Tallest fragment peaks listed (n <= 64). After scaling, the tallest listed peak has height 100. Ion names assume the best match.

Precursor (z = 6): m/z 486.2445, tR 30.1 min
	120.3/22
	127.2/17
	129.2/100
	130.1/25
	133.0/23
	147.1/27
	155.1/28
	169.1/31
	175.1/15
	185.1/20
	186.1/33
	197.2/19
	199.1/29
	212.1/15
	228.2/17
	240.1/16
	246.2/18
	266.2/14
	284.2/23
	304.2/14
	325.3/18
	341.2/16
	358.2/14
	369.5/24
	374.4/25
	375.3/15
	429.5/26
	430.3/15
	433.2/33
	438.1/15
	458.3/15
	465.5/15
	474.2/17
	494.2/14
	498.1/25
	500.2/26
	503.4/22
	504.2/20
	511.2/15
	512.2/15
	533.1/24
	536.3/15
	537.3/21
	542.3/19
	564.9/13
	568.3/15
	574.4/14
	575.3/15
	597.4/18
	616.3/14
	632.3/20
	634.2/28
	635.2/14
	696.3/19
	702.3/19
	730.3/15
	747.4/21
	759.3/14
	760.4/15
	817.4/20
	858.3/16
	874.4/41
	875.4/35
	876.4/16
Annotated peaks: 147.1 (y1) | 284.2 (y2) | 474.2 (y3) | 634.2 (y4) | 747.4 (y5) | 374.4 (y5++) | 875.4 (y6) | 564.9 (y9++) | 304.2 (b2) | 433.2 (b3) | 575.3 (b5) | 632.3 (b6) | 760.4 (b7) | 537.3 (b10++) | 266.2 (y2-H2O) | 129.2 (a1 or y1-H2O) | 635.2 (y4 M+1) | 876.4 (y6 M+1)
Peptide: RM(+15.99)EAAGKPTDKPNLVC(+57.02)GPVQIC(+57.02)W(+3.99)HK (prob. 0.90)
Modifications: oxidation on M2, carbamidomethylation on C16, carbamidomethylation on C22 and oxidation to kynurenine on W23 | Calculated monoisotopic mass: 2911.4255 Da | Backbone bonds with an ion: 13 of 24 | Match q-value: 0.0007 | Observed mass: 2911.423 Da | Order not shown by the fragments: R1-M2, P8-D10, K11-C16, G17-V19

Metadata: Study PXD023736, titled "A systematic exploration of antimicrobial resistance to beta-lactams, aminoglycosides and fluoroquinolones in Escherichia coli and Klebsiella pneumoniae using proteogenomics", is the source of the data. Sample organism: Escherichia coli. Sample conditions: material: cell pellet; medium: Mueller-Hinton II broth; time: overnight culture. Cleaved with trypsin. Peptides were fragmented with HCD and the spectra were recorded on Orbitrap Fusion Lumos. Fragment m/z values are accurate only to about 0.5.